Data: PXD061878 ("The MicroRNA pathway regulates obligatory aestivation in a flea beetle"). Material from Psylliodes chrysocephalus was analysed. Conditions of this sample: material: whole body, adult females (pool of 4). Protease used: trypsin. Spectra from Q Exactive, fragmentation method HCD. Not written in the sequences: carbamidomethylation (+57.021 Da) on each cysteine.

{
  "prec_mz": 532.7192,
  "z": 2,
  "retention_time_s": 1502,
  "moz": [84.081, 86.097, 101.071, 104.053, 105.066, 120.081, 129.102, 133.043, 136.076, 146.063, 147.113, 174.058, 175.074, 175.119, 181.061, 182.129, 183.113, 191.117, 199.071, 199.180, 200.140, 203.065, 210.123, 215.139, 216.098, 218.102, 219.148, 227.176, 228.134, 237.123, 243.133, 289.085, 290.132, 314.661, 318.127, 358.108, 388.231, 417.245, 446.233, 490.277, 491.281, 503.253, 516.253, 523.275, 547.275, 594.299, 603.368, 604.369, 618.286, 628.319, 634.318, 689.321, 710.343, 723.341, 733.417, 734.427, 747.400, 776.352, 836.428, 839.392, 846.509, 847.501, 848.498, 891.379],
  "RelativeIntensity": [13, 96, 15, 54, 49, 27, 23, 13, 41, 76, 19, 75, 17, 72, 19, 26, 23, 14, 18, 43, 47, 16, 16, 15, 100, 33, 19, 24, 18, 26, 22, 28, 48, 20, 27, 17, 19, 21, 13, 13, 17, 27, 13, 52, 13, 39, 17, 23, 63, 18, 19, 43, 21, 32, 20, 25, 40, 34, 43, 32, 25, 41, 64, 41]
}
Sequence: [Acetyl]-MDSADDNVR
Probability: 0.99
PTMs: acetylation on the N-terminus
Chemical formula: C40H65N13O19S
Mass error: -0.2 ppm
Matched intensity: 27%
Bond coverage: 7 of 8
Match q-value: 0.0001
Protein's organism: Psylliodes chrysocephalus
What each peak is: 175.119 is y1, 388.231 is y3, 503.253 is y4, 618.286 is y5, 689.321 is y6, 776.352 is y7, 891.379 is y8, 174.058 is b1, 289.085 is b2, 358.108 is b3-H2O, 146.063 is a1, 104.053 is immonium M